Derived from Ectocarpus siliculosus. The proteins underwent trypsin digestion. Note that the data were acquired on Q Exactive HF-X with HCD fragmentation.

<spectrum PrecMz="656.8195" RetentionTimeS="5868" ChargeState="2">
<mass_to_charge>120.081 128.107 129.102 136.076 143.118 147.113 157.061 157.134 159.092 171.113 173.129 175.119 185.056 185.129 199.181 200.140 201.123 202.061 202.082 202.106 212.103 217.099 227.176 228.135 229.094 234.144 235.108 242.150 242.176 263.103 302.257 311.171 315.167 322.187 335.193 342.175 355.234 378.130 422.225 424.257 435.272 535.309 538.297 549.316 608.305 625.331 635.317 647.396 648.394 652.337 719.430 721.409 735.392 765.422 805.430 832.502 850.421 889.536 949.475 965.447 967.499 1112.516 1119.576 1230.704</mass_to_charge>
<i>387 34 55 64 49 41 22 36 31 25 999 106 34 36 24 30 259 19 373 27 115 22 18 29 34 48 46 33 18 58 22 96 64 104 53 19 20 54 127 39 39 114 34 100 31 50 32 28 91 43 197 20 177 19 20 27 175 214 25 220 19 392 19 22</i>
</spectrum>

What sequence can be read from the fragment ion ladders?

At charge 2+, a precursor m/z of 656.8195 gives a neutral mass of 1311.624 Da.

The y ions, taken from the C-terminus, build up from water plus a proton (19.018):
y1 175.119: +156.101 = R
y2 322.187: +147.068 = F
y3 435.272: +113.085 = L/I
y4 549.316: +114.044 = N
y5 735.392: +186.076 = W
y6 850.421: +115.029 = D
y7 965.447: +115.026 = D
y8 1112.516: +147.069 = F
How far from the last y ion to MH+? 200.12 = a gap that fits L/I + S, or T + V (order open)

That gives [200.12]FDDWNLFR; these steps do not settle the rest. L = Leu or Ile.

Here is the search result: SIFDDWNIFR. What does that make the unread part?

200.12 = SI (calculated 200.116)
Its calculated mass is 1311.625 Da, and the precursor gives 1311.624.

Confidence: 99%
Fragment matches:
m/z 173.129: a2
m/z 1112.516: y8
m/z 120.081: immonium F
m/z 201.123: b2
m/z 965.447: y7
m/z 735.392: y5
m/z 850.421: y6
m/z 175.119: y1
m/z 322.187: y2
m/z 549.316: y4
m/z 263.103: internal FD
m/z 378.130: internal FDD
m/z 235.108: internal FD-CO
m/z 435.272: y3
m/z 159.092: immonium W
m/z 200.140: internal NI-CO
m/z 228.135: internal NI
Probably mixed in: SNLPNVLNNLGIAILSTSK, 3+, precursor 656.71. Ions: y1 147.113, b2 202.082, y2 234.144, b3 315.167, y3 335.193, y4 422.225, y5 535.309, b6 625.331, y6 648.394, y7 719.430, y9 889.536, y12 1230.704